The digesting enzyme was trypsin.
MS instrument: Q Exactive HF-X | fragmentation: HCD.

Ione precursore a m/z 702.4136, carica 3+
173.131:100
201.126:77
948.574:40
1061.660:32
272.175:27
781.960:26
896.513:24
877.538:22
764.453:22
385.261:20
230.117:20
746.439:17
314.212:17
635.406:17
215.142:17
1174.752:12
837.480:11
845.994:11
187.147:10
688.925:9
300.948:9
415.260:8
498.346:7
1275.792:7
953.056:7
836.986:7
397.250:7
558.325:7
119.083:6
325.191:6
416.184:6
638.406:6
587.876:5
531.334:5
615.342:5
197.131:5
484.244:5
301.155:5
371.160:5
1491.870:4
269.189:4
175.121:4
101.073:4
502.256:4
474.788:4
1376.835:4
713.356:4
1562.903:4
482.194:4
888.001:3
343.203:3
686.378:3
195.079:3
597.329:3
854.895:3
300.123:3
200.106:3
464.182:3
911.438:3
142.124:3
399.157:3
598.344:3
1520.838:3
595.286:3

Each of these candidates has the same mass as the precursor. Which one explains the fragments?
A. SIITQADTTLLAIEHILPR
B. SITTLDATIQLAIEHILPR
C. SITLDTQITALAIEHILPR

Chosen: A (SIITQADTTLLAIEHILPR).

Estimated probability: 99%
Fragment assignments: 175.121 y(1)+; 272.175 y(2)+; 385.261 y(3)+; 498.346 y(4)+; 635.406 y(5)+; 764.453 y(6)+; 877.538 y(7)+; 948.574 y(8)+; 474.788 y(8)++; 1061.660 y(9)+; 531.334 y(9)++; 1174.752 y(10)+; 587.876 y(10)++; 1275.792 y(11)+; 638.406 y(11)++; 1376.835 y(12)+; 688.925 y(12)++; 1491.870 y(13)+; 746.439 y(13)++; 1562.903 y(14)+; 781.960 y(14)++; 845.994 y(15)++; 896.513 y(16)++; 953.056 y(17)++; 201.126 b(2)+; 314.212 b(3)+; 415.260 b(4)+; 836.986 y(15)-H2O++; 837.480 y(15)-NH3++; 888.001 y(16)-NH3++; 397.250 b(4)-H2O+; 597.329 b(6)-NH3+; 173.131 a(2)+; 187.147 int. IT-CO; 197.131 int. IT-H2O; 200.106 int. QA; 215.142 int. IT; 230.117 int. TQ; 301.155 int. TQA; 325.191 int. ITQ-H2O; 343.203 int. ITQ; 416.184 int. TQAD; 101.073 imm(Q)